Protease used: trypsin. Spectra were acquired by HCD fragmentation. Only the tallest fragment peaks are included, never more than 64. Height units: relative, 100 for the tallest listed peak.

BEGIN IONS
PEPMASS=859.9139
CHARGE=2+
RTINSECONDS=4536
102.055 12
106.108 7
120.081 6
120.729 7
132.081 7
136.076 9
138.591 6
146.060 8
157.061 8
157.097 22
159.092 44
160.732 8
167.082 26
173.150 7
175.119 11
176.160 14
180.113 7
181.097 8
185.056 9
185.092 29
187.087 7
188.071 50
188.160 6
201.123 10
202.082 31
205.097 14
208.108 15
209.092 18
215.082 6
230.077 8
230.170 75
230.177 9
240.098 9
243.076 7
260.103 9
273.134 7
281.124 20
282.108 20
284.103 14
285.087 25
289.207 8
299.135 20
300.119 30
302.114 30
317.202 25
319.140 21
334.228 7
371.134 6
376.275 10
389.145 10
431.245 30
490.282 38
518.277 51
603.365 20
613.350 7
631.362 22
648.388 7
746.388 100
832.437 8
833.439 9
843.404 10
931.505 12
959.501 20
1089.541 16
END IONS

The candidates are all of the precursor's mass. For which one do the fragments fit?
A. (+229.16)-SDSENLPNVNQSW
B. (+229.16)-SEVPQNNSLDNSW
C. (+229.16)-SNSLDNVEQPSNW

(+229.16)-SNSLDNVEQPSNW, option C. Totals of matched b and y ions: 2 for A, 2 for B and 8 for C.

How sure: 0.99
Ion assignments: 205.097 is y1, 319.140 is y2, 317.202 is b1, 431.245 is b2, 518.277 is b3, 631.362 is b4, 746.388 is b5, 959.501 is b7, 187.087 is y1-H2O, 302.114 is y2-NH3, 389.145 is y3-NH3, 613.350 is b4-H2O, 843.404 is b6-NH3, 289.207 is a1, 490.282 is a3, 603.365 is a4, 931.505 is a7, 281.124 is internal-PSN-H2O, 299.135 is internal-PSN, 102.055 is immonium E, 159.092 is immonium W, 230.170 is cleaved tag